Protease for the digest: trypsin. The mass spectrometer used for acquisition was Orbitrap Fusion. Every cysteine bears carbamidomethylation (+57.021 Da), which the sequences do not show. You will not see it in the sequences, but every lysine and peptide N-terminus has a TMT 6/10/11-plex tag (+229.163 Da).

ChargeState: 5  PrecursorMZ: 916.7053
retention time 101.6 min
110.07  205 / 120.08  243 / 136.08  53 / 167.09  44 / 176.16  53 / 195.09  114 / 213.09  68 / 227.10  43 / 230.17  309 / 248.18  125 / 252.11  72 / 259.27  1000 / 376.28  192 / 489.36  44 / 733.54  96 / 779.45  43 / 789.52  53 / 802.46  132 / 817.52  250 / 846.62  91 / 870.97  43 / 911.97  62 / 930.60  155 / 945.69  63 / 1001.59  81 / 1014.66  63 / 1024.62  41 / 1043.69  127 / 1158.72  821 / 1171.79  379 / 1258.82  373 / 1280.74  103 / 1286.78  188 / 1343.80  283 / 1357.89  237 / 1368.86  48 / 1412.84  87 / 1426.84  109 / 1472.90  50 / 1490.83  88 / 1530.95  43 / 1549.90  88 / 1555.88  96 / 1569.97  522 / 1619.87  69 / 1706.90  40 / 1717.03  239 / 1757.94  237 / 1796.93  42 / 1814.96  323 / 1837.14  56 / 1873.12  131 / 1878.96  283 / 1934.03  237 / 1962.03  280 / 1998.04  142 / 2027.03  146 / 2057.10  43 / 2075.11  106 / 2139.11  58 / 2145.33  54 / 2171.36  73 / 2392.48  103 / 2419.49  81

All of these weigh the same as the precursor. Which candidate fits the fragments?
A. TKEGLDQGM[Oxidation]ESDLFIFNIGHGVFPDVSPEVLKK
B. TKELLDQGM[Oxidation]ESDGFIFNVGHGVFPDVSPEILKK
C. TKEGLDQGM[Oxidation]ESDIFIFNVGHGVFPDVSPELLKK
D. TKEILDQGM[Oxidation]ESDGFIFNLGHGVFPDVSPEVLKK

D fits best.

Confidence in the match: firm, 99%
Peak annotations:
| m/z | ion |
|---|---|
| 110.07 | H immonium |
| 120.08 | F immonium |
| 167.09 | internal GH-CO |
| 195.09 | internal GH |
| 213.09 | internal PD |
| 227.10 | internal PE |
| 230.17 | cleaved tag |
| 252.11 | internal GHG |
| 376.28 | y1 |
| 733.54 | y2 |
| 789.52 | a3 |
| 817.52 | b3 |
| 846.62 | y3 |
| 930.60 | b4 |
| 945.69 | y4 |
| 1043.69 | b5 |
| 1158.72 | b6 |
| 1171.79 | y6 |
| 1258.82 | y7 |
| 1286.78 | b7 |
| 1343.80 | b8 |
| 1357.89 | y8 |
| 1426.84 | b9-CH4SO |
| 1472.90 | y9 |
| 1490.83 | b9 |
| 1555.88 | b10-CH4SO |
| 1569.97 | y10 |
| 1619.87 | b10 |
| 1706.90 | b11 |
| 1717.03 | y11 |
| 1757.94 | b12-CH4SO |
| 1814.96 | b13-CH4SO |
| 1873.12 | y13 |
| 1878.96 | b13 |
| 1962.03 | b14-CH4SO |
| 2075.11 | b15-CH4SO |
| 2139.11 | b15 |